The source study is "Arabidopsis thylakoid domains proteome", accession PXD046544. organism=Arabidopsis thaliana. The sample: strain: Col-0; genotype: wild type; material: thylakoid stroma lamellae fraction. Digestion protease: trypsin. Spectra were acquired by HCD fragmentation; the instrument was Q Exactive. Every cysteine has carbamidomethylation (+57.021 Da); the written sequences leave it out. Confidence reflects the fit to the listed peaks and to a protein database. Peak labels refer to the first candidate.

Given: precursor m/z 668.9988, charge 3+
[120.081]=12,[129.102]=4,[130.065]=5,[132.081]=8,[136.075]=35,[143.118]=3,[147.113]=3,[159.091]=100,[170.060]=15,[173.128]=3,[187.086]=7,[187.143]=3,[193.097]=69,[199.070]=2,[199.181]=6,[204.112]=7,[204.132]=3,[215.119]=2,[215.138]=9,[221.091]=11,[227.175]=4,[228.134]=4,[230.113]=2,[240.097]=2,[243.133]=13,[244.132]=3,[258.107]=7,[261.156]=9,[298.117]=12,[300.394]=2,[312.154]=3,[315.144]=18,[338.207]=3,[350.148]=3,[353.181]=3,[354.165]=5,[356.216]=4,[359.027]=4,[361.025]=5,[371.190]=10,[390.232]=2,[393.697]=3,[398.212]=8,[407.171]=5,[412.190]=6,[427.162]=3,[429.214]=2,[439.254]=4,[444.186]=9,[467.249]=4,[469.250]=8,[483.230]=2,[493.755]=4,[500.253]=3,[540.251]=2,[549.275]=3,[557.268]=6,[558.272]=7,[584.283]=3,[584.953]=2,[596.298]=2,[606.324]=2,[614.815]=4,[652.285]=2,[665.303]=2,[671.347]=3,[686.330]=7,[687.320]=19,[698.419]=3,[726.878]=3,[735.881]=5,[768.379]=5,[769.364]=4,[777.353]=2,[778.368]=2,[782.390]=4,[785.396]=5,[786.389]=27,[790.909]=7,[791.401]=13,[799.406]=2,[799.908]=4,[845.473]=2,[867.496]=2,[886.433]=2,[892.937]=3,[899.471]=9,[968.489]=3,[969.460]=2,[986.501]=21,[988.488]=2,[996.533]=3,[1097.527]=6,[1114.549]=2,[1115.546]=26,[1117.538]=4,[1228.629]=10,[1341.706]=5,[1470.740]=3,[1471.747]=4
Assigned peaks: 147.113: y1 | 261.156: y2 | 398.212: y3 | 469.250: y4 | 687.320: y5 | 786.389: y6 | 393.697: y6²⁺ | 899.471: y7 | 986.501: y8 | 493.755: y8²⁺ | 1115.546: y9 | 558.272: y9²⁺ | 1228.629: y10 | 614.815: y10²⁺ | 1341.706: y11 | 1470.740: y12 | 735.881: y12²⁺ | 799.908: y13²⁺ | 221.091: b2 | 407.171: b3 | 777.353: b6 | 129.102: y1-H2O | 244.132: y2-NH3 | 769.364: y6-NH3 | 968.489: y8-H2O | 1097.527: y9-H2O | 549.275: y9-H2O²⁺ | 726.878: y12-H2O²⁺ | 790.909: y13-H2O²⁺ | 791.401: y13-NH3²⁺ | 193.097: a2 | 199.181: internal-LI-CO | 215.138: internal-EL-CO | 227.175: internal-LI | 230.113: internal-QE-CO | 240.097: internal-QE-H2O | 243.133: internal-EL | 258.107: internal-QE | 315.144: internal-WQ | 338.207: internal-ELI-H2O | 350.148: internal-YW | 353.181: internal-QEL-H2O | 356.216: internal-ELI | 371.190: internal-QEL | 444.186: internal-WQE | 557.268: internal-WQEL | 136.075: imm. Y | 159.091: imm. W | 1471.747: y12 isotope
Interpretation: GYWQELIESIVW[Dioxidation]AHNK [90%]
Modifications: dioxidation on W12; Formula: C93H133N23O27; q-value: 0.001; Neutral mass: 2003.975 Da; Stretches of unproven order: G1-Y2